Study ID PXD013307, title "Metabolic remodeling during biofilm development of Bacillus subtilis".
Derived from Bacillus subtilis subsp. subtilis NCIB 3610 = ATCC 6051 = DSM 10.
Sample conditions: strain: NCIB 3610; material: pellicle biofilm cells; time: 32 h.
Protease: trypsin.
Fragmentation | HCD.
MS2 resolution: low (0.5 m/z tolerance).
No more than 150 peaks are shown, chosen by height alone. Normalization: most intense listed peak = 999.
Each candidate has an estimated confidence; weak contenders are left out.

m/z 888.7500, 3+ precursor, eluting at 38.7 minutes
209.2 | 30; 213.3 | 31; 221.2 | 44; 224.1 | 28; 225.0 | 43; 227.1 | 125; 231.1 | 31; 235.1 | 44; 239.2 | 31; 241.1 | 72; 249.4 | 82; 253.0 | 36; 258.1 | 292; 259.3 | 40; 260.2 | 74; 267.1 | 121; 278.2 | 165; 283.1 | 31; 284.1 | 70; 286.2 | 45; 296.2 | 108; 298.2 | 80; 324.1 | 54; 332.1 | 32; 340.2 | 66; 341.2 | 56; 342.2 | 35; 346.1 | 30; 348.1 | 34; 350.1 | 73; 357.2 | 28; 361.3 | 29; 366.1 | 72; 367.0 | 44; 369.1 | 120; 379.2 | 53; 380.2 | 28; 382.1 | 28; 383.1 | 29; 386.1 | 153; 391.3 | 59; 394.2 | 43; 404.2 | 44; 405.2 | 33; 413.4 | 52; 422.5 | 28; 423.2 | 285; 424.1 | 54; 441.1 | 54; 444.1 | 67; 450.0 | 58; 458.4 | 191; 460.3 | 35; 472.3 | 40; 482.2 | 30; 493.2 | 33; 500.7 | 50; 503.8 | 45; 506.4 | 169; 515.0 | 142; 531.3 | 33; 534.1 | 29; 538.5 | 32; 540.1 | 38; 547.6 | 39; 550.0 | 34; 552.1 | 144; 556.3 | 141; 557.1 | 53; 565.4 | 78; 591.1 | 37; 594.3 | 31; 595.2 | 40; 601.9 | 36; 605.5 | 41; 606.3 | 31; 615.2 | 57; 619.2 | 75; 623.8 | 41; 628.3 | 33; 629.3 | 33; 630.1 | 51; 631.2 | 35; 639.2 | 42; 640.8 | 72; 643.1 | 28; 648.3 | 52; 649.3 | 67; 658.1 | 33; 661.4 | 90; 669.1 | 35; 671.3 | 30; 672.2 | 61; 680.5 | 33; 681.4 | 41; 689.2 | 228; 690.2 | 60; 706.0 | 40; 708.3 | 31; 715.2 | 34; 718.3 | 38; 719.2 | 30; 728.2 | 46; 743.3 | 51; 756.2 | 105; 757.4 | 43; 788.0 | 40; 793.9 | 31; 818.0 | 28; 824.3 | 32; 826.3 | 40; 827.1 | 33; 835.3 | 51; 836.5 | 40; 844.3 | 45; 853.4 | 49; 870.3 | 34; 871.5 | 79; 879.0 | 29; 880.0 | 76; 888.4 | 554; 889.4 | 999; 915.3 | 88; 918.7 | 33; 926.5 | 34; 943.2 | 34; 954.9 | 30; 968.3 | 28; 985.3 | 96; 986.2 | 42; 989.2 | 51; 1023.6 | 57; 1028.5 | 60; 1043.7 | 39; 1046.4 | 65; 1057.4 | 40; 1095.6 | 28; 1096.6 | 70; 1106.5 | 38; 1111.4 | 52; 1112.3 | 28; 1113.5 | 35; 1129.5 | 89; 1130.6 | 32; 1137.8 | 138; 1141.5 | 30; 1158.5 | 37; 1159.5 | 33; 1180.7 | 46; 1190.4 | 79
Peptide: WVHEHPEITVC[+57.0215]YQNDHIDLMK (0.99)
Modifications: carbamidomethylation on C11; Formula: C118H174N32O35S2; Explained intensity: 28%; Source protein: Phenolic acid decarboxylase PadC (padC, O07006); Species: Bacillus subtilis
Annotation: 258.1 is a2+, 278.2 is y2+, 286.2 is b2+, 391.3 is y3+, 423.2 is b3+, 424.1 is b3+ iso1, 458.4 is b7++, 506.4 is y4+, 515.0 is b8++, 552.1 is b4+, 619.2 is y5+, 689.2 is b5+, 690.2 is b5+ iso1, 756.2 is y6+, 757.4 is y6+ iso1, 871.5 is y7+, 915.3 is b7+, 954.9 is b15++, 985.3 is y8+, 986.2 is y8+ iso1, 1023.6 is b16++, 1028.5 is b8+, 1113.5 is y9+, 1129.5 is b9+, 1130.6 is b9+ iso1, 1137.8 is b18++